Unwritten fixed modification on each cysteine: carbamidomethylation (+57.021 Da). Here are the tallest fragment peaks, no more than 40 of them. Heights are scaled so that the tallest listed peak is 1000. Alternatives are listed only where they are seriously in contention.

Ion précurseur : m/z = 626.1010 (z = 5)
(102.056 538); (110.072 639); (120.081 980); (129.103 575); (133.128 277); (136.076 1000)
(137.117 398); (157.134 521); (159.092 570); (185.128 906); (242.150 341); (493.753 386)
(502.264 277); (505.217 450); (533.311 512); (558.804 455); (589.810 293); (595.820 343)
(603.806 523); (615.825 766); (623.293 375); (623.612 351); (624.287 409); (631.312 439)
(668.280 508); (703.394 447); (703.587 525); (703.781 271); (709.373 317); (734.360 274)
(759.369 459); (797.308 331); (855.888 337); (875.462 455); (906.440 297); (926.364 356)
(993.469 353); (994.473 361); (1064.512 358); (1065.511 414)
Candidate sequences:
1. CRTSYEEFTHKDGVWNLQNEVTKER, probability 0.90
Molecular formula: C134H204N40O45S; Explained intensity: 47%; Backbone bonds with an ion: 9 of 24
Peak identities: imm Y 136.08, imm F 120.08, y_10++ 615.83, imm H 110.07, imm W 159.09, imm E 102.06, y_4 533.31, b_5 668.28, y_9++ 558.80, y_7 875.46, b_4 505.22, y_8-NH3++ 493.75, b_7 926.36, internal LQ 242.15, b_14++ 855.89, y_8++ 502.26

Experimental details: Taxonomy: Homo sapiens. Sample details: extract: whole proteome; method: triplex SILAC (light/medium/heavy), basic reversed-phase fractionation, Q Exactive; silac mix: light DMSO, medium lenalidomide 1 uM, heavy lenalidomide 10 uM; fraction: 07. Digestion protease: trypsin. Note that fragmentation was by HCD.